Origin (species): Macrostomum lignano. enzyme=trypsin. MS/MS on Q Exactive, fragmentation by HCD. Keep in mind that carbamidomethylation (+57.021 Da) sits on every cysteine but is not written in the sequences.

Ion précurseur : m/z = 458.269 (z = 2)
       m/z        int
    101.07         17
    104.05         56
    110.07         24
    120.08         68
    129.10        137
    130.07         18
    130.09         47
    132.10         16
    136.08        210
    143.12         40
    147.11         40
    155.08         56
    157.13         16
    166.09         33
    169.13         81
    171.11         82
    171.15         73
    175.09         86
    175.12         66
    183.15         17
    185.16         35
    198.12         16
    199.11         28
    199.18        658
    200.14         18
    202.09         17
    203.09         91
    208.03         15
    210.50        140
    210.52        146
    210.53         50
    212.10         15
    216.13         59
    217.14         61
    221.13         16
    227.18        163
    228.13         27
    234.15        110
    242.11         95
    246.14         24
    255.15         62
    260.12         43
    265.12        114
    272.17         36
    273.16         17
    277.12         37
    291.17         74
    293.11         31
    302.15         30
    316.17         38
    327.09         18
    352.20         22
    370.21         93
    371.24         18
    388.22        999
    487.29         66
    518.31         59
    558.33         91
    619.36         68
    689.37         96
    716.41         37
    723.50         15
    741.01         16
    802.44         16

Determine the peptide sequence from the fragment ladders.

Precursor neutral mass is 914.523 Da (m/z 458.269, charge state 2+).

y-ion ladder, read starting at the C-terminus, from H2O plus a proton (19.018):
y1 147.11: +128.09 = K
y2 234.15: +87.04 = S
y3 291.17: +57.02 = G
y4 388.22: +97.05 = P
y5 487.29: +99.07 = V
y6 558.33: +71.04 = A
y7 689.37: +131.04 = M
MH+ minus the last y ion: 226.16 = maybe L/I + L/I

Reading, N- to C-terminus: [226.16 Da]MAVPGSK (unresolved stretches are given as masses).

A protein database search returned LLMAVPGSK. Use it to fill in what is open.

226.16 Da is LL, whose residues add up to 226.168.
The peptide's calculated mass is 914.526 Da.

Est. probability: 99%
Ions assigned: {"Imm-M": 104.05, "y1-H2O": 129.10, "y1-NH3": 130.09, "AV-CO internal": 143.12, "y1": 147.11, "PG internal": 155.08, "AV internal": 171.11, "MA-CO internal": 175.09, "a2": 199.18, "MA internal": 203.09, "y2-H2O": 216.13, "b2": 227.18, "y2": 234.15, "PGS internal": 242.11, "y3-H2O": 273.16, "y3": 291.17, "MAV internal": 302.15, "LMA internal": 316.17, "y4-H2O": 370.21, "y4": 388.22, "y5": 487.29, "y6": 558.33, "y7": 689.37}